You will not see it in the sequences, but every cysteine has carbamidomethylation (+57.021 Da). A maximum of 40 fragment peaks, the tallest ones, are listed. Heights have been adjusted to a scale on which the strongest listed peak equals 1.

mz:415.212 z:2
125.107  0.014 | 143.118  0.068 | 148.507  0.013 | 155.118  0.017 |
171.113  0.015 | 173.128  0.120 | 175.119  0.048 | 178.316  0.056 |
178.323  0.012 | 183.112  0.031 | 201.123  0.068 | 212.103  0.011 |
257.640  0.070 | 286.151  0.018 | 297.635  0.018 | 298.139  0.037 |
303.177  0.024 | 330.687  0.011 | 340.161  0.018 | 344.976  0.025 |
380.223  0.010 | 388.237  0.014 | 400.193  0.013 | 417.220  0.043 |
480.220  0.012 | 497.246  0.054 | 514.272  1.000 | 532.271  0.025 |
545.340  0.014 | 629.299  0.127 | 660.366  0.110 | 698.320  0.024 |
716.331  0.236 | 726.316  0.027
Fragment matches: 175.119 is y1 +R; 303.177 is y2 +Q; 417.220 is y3 +N; 514.272 is y4 +P; 257.640 is y4²⁺; 629.299 is y5 +D; 716.331 is y6 +S; 201.123 is b2 +LS; 286.151 is y2-NH3; 400.193 is y3-NH3; 497.246 is y4-NH3; 698.320 is y6-H2O; 183.112 is b2-H2O; 298.139 is b3-H2O; 173.128 is a2; 212.103 is int(PN); 340.161 is int(PNQ)
Top candidate: LSDPNQR
Reliability: very high
Elemental formula: C33H56N12O13
Theoretical neutral mass: 828.4090 Da
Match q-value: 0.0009

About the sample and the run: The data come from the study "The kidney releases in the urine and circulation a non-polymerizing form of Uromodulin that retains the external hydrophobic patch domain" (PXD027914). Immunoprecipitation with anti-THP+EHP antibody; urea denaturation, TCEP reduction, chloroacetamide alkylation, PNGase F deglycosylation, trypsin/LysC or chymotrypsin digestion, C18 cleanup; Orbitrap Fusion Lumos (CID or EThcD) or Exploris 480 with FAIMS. Sample details: organism: Homo sapiens; method: Orbitrap Fusion Lumos, trypsin digest, EThcD. Peptides were generated by digestion with trypsin. Fragmentation = HCD.